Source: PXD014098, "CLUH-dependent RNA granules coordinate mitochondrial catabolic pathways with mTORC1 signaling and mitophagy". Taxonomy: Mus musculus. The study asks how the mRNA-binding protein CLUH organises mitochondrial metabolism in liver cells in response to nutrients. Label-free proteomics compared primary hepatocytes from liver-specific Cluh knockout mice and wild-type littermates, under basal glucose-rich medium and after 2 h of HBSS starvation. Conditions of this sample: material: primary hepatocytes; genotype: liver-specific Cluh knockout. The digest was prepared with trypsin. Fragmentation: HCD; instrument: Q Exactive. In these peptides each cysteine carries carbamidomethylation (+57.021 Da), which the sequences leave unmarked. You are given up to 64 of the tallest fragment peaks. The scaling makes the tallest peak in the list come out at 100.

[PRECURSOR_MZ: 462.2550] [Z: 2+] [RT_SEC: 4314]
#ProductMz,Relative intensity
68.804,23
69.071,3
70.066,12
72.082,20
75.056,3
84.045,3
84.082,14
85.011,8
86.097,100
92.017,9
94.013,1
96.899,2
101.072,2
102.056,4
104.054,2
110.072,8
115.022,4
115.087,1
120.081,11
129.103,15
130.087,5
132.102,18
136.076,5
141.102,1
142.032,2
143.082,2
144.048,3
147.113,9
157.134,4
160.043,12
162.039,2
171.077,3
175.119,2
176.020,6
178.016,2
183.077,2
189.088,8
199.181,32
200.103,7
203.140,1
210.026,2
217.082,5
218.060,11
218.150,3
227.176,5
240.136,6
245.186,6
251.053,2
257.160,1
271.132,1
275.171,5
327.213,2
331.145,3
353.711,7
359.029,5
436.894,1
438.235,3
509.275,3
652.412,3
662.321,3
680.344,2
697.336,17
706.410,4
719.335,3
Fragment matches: [(147.113, "y1 +K"), (218.150, "y2 +A"), (275.171, "y3 +G"), (438.235, "y4 +Y"), (509.275, "y5 +A"), (697.336, "y7 +GM"), (227.176, "b2 +II"), (129.103, "y1-H2O"), (130.087, "y1-NH3"), (257.160, "y3-H2O"), (199.181, "a2"), (84.082, "immonium K-NH3"), (86.097, "immonium L/I"), (104.054, "immonium M"), (136.076, "immonium Y")]
Best candidate: IIGMAYGAK - 0.90
Formula: C42H70N10O11S
Intensity explained: 46%
Cleavages seen: 6 of 8
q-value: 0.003
Organism: Mus musculus
Neutral mass: 922.495 Da
Peptide ends: one end was not made by the enzyme